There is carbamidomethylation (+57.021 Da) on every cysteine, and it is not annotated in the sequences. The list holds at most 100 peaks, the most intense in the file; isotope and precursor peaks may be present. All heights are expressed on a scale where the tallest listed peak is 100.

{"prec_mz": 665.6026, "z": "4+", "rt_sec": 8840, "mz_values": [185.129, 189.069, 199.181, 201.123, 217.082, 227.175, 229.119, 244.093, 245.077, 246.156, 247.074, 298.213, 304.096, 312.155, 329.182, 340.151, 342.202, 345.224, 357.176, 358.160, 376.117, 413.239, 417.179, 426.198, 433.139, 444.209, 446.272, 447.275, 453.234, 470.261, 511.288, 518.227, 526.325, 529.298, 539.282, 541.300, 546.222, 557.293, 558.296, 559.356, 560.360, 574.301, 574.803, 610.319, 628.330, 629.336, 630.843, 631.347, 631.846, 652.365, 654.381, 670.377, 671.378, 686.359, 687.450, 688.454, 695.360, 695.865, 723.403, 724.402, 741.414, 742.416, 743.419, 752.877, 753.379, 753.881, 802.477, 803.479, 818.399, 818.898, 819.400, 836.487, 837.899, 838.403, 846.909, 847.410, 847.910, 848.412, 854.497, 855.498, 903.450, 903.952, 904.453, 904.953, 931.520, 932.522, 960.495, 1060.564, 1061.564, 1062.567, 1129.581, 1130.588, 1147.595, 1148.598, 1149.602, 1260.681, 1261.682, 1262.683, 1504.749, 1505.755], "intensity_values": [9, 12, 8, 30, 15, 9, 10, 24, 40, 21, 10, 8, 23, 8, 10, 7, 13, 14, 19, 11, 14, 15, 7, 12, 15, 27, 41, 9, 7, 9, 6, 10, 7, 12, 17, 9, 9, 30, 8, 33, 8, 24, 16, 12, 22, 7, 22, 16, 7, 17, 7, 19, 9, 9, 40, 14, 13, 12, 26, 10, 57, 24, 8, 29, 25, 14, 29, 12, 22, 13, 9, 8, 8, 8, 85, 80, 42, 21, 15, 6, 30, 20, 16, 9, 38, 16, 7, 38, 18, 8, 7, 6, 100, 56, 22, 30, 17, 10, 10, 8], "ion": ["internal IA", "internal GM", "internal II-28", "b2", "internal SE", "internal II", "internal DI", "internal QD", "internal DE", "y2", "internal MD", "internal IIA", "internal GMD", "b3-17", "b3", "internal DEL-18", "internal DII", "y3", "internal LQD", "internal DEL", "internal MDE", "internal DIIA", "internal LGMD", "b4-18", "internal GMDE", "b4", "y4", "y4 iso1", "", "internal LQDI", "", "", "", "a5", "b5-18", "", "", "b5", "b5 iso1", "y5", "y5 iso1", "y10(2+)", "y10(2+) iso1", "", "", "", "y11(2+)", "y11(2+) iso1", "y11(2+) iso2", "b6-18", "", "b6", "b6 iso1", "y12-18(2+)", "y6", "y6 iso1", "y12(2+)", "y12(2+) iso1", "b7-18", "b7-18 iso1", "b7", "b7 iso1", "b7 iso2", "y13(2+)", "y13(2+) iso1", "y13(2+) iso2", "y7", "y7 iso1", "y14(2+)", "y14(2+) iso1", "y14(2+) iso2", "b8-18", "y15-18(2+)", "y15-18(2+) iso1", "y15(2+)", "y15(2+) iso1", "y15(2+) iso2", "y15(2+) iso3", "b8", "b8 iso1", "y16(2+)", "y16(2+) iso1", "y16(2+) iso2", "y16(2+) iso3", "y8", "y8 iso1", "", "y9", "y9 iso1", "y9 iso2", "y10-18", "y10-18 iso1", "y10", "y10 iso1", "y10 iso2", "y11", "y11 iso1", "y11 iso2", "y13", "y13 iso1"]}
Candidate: SLQDIIAILGMDELSEEDKLTVAR
Assignment confidence: 0.99
Modified residues: none
Molecular formula: C114H195N29O41S
Mass error: +1.0 ppm
Stretches of unproven order: S1-L2, A23-R24

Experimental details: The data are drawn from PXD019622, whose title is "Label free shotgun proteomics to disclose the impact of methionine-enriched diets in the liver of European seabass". The biological material was derived from Dicentrarchus labrax. Conditions of this sample: material: liver; time: 85 days of feeding. Cleaved with trypsin. These spectra were measured on Q Exactive.